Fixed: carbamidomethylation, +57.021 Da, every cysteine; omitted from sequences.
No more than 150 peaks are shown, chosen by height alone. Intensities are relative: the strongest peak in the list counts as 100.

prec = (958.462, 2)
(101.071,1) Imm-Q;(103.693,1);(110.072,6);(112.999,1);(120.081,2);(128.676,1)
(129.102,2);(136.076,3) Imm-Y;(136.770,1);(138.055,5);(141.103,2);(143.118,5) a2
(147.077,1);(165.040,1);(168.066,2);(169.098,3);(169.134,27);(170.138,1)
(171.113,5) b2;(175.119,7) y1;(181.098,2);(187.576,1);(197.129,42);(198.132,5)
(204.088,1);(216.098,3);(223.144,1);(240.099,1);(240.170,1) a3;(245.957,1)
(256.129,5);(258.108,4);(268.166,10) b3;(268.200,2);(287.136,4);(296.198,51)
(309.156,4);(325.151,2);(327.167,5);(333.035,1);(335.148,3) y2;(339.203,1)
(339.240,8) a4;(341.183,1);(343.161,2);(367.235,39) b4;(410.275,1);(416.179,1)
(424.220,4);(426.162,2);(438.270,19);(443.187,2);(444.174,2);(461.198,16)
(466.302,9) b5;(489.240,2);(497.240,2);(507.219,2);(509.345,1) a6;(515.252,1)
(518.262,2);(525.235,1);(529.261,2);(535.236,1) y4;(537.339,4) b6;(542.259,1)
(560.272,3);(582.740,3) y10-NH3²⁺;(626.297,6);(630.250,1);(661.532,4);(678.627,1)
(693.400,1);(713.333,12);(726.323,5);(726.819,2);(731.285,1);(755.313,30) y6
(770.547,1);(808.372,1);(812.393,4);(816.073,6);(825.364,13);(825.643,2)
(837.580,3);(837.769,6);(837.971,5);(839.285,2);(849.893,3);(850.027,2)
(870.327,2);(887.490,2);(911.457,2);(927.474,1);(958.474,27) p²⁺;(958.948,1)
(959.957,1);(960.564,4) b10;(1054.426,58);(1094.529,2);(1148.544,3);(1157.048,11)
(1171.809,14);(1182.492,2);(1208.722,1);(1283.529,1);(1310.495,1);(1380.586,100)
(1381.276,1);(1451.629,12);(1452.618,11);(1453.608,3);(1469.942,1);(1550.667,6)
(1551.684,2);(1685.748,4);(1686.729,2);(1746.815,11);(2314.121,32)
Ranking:
* AVPVVAPTQPSNGYAECR: 0.90
PTMs: only the fixed ones
Formula: C82H130N24O27S
Theoretical neutral mass: 1914.9258 Da
Share of listed intensity explained: 20%
Bond coverage: 10 of 17
Stretches of unproven order: A1-V2, P7-P10, S11-N12, G13-Y14, A15-E16

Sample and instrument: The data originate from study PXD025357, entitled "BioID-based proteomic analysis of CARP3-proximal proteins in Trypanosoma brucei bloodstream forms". The sample was obtained from Trypanosoma brucei. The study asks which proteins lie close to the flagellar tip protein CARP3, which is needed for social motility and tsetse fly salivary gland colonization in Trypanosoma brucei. Conditions of this sample: material: cells; time: bloodstream form. Digest: trypsin. Note that the instrument was Q Exactive. Fragments with a clear isotope pattern were recalculated as singly charged ions.